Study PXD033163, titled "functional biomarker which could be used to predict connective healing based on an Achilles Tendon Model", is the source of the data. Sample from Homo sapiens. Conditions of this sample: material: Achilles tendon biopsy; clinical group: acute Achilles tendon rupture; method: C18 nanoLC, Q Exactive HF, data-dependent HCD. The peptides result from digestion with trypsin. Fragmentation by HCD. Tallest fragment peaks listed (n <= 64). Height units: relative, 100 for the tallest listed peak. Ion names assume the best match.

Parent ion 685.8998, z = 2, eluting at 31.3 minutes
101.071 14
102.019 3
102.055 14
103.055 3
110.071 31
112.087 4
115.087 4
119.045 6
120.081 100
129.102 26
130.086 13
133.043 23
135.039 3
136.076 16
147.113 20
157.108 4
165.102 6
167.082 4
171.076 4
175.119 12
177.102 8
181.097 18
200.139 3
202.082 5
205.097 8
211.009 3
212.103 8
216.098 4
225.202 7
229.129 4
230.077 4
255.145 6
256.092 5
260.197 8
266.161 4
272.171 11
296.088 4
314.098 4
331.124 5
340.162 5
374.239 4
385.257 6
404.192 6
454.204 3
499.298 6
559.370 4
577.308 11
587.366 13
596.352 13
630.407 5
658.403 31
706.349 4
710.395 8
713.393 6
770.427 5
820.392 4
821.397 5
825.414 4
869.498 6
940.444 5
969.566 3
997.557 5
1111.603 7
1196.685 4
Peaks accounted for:
101.07  immonium Q
112.09  immonium R-NH3
120.08  immonium F
129.10  y1-H2O
130.09  y1-NH3
147.11  y1
260.20  y2
340.16  internal PNQ
374.24  y3
454.20  internal PNQN
559.37  a5
587.37  b5
630.41  a6
658.40  b6
713.39  y6
869.50  b8
969.57  a9
997.56  b9
1111.60  b10
Rank 1: RLFAVAPNQNLK
How sure: 99%
Runners-up: -
Mods: none | Chemical formula: C62H103N19O16 | Precursor error: +1.5 ppm | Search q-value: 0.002 | Protein match: Collagen alpha-2(VI) chain (COL6A2, P12110) | Location: 186-197 | Protein's organism: Homo sapiens | Specificity: one end was not made by the enzyme | Order not fixed by the main ion series: R1-V5, P7-N8